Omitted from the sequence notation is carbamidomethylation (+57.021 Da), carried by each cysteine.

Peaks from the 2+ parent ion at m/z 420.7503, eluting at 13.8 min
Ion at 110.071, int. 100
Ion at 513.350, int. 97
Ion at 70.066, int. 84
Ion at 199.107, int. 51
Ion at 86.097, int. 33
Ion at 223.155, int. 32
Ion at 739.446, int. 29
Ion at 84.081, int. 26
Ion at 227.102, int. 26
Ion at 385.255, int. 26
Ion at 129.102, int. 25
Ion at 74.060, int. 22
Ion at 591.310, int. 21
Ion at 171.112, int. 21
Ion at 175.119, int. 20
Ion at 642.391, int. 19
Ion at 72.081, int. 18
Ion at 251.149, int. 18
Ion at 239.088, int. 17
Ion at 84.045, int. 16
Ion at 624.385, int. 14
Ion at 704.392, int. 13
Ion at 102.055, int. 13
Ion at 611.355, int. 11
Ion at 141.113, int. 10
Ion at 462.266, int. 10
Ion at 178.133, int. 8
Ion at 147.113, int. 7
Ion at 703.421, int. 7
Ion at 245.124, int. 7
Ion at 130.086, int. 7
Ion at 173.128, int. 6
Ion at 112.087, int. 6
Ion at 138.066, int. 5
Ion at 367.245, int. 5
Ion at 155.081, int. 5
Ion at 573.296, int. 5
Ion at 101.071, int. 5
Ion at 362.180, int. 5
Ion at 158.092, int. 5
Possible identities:
1) TPEPLRK, probability 0.99
Chemical formula: C37H65N11O11; Calculated mass: 839.4865 Da; Bond coverage: 4 of 6; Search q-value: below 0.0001; Taxon: Schistosoma mansoni
Annotation:
- Imm-P, 70.066
- a1, 74.060
- Imm-E-H2O, 84.045
- Imm-K-NH3, 84.081
- Imm-L/I, 86.097
- Imm-E, 102.055
- Imm-R-NH3, 112.087
- y1-H2O, 129.102
- y1-NH3, 130.086
- y1, 147.113
- a2, 171.112
- b2, 199.107
- internal PE, 227.102
- internal PLR, 367.245
- y4, 513.350
- y5-H2O, 624.385
- y5, 642.391
- y6, 739.446

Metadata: The origin of the sample is Schistosoma mansoni. Sample conditions: material: male head; time: adult, 45 days after mouse infection; sex: male. The proteins underwent trypsin digestion.